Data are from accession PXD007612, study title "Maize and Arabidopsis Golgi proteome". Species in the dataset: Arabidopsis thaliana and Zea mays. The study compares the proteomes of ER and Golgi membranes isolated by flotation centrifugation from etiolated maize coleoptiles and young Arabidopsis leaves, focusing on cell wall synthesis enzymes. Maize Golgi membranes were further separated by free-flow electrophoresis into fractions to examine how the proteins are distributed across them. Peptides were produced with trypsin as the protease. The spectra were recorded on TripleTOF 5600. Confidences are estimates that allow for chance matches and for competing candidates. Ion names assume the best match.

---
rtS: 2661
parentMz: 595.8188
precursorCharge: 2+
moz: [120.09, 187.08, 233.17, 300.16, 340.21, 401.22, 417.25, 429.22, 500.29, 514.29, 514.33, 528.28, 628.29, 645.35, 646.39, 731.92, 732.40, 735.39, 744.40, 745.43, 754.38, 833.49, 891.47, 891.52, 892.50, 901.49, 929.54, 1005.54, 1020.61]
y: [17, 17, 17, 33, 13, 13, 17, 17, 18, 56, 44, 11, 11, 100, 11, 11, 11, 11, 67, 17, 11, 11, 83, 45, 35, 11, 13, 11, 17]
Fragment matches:
y3 +IER 417.25
y4 +P 514.29
y5 +M 645.35
y6 +V 744.40
y7 +F 891.47
b2 +EG 187.08
b3 +I 300.16
y5-17 628.29
b4-18 429.22
b5-18 528.28
Sequences that fit:
1) EGIFVMPIER	99%
Modifications: none
Formula: C54H87N13O15S
Calculated monoisotopic mass: 1189.6165 Da
Precursor mass error: +5.5 ppm
Measured neutral mass: 1189.623 Da
Order not shown by the fragments: E1-G2, I8-R10